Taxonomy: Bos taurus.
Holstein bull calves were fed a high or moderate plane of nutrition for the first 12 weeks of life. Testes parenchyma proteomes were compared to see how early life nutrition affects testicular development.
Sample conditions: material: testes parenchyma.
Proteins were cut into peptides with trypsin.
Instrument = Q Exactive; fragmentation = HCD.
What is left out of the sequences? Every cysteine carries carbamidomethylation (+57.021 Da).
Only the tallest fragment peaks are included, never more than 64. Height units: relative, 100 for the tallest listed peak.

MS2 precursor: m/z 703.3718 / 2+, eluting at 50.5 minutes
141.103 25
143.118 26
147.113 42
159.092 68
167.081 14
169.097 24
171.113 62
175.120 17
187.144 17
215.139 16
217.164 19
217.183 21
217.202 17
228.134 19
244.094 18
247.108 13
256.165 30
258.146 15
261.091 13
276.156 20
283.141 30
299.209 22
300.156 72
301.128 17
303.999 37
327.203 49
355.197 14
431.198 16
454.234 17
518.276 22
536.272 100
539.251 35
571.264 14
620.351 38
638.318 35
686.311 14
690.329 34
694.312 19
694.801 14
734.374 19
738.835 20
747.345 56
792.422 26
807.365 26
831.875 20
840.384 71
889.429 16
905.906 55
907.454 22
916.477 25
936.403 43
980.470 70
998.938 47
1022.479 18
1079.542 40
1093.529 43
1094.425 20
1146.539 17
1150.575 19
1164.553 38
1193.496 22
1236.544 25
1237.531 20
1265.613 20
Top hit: VGVAVDQVVGM[Oxidation]STK
Confidence: very likely, 90%
Close rivals: none close
Modifications: oxidation on M11 | Chemical formula: C59H104N16O21S | Monoisotopic mass: 1404.7283 Da | Precursor error: +0.6 ppm | Matched intensity: 19% | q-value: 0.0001 | From protein: Biorientation of chromosomes in cell division 1 like 1 (BOD1L1, A0AAA9T5M5) | Protein positions: 1430-1443 | Taxon: Bos taurus | Precursor neutral mass: 1404.729 Da | Order taken from the database: V1-V3, D6-V8, G10-T13
Assignments: y1 (147.113); y5 (539.251); y6 (638.318); y9 (980.470); y10 (1079.542); y11 (1150.575); b3 (256.165); b4 (327.203); y9-CH4SO (916.477); a4 (299.209)